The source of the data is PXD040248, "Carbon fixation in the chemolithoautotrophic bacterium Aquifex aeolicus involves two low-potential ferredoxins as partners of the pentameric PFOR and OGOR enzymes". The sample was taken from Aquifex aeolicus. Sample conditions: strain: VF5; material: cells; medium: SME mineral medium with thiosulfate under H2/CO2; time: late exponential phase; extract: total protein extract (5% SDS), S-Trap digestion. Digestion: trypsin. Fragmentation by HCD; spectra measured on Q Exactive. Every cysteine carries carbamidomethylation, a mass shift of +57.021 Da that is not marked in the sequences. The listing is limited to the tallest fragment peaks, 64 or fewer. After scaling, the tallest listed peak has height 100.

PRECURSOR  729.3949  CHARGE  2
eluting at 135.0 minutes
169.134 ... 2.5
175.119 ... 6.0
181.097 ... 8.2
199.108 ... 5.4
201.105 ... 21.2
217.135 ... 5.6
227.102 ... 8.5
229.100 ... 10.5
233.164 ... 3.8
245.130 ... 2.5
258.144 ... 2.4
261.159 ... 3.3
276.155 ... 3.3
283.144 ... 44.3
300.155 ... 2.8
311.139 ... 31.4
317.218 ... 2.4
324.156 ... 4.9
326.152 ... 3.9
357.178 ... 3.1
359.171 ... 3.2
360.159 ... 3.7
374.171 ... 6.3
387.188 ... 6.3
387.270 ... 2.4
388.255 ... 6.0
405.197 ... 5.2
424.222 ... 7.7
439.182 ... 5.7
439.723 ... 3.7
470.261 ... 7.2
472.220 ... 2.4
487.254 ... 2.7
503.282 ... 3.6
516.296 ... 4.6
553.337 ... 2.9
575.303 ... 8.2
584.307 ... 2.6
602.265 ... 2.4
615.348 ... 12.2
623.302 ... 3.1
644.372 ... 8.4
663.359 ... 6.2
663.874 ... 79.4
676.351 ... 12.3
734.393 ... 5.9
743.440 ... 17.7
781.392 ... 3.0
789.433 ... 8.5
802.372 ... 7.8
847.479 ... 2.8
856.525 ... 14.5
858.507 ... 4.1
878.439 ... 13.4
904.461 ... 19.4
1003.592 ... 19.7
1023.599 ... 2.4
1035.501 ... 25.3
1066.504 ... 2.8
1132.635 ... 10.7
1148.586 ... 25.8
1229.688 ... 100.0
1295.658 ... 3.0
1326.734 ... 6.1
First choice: MPPEFIVQEVLR
Conf.: 99%
Formula: C67H108N16O18S
Mass error: +0.3 ppm
Explained intensity: 54%
Cleavages seen: 9 of 11
Taxon: Aquifex aeolicus
Neutral mass: 1456.775 Da
Peptide ends: one end was not made by the enzyme
Fragment annotation:
169.134 ... 2.5 <unassigned>
175.119 ... 6.0 <y1>
181.097 ... 8.2 <unassigned>
199.108 ... 5.4 <int PE-CO>
201.105 ... 21.2 <a2>
217.135 ... 5.6 <unassigned>
227.102 ... 8.5 <int PE>
229.100 ... 10.5 <b2>
233.164 ... 3.8 <int FI-CO>
245.130 ... 2.5 <unassigned>
258.144 ... 2.4 <unassigned>
261.159 ... 3.3 <int FI>
276.155 ... 3.3 <unassigned>
283.144 ... 44.3 <unassigned>
300.155 ... 2.8 <unassigned>
311.139 ... 31.4 <unassigned>
317.218 ... 2.4 <unassigned>
324.156 ... 4.9 <int PPE>
326.152 ... 3.9 <b3>
357.178 ... 3.1 <int VQE>
359.171 ... 3.2 <unassigned>
360.159 ... 3.7 <unassigned>
374.171 ... 6.3 <int PEF>
387.188 ... 6.3 <unassigned>
387.270 ... 2.4 <y3>
388.255 ... 6.0 <unassigned>
405.197 ... 5.2 <unassigned>
424.222 ... 7.7 <unassigned>
439.182 ... 5.7 <unassigned>
439.723 ... 3.7 <unassigned>
470.261 ... 7.2 <int IVQE>
472.220 ... 2.4 <unassigned>
487.254 ... 2.7 <int PEFI>
503.282 ... 3.6 <unassigned>
516.296 ... 4.6 <unassigned>
553.337 ... 2.9 <unassigned>
575.303 ... 8.2 <unassigned>
584.307 ... 2.6 <int PPEFI>
602.265 ... 2.4 <b5>
615.348 ... 12.2 <y10++>
623.302 ... 3.1 <unassigned>
644.372 ... 8.4 <y5>
663.359 ... 6.2 <unassigned>
663.874 ... 79.4 <y11++>
676.351 ... 12.3 <unassigned>
734.393 ... 5.9 <unassigned>
743.440 ... 17.7 <y6>
781.392 ... 3.0 <unassigned>
789.433 ... 8.5 <unassigned>
802.372 ... 7.8 <unassigned>
847.479 ... 2.8 <unassigned>
856.525 ... 14.5 <y7>
858.507 ... 4.1 <unassigned>
878.439 ... 13.4 <unassigned>
904.461 ... 19.4 <unassigned>
1003.592 ... 19.7 <y8>
1023.599 ... 2.4 <unassigned>
1035.501 ... 25.3 <unassigned>
1066.504 ... 2.8 <unassigned>
1132.635 ... 10.7 <y9>
1148.586 ... 25.8 <unassigned>
1229.688 ... 100.0 <y10>
1295.658 ... 3.0 <unassigned>
1326.734 ... 6.1 <y11>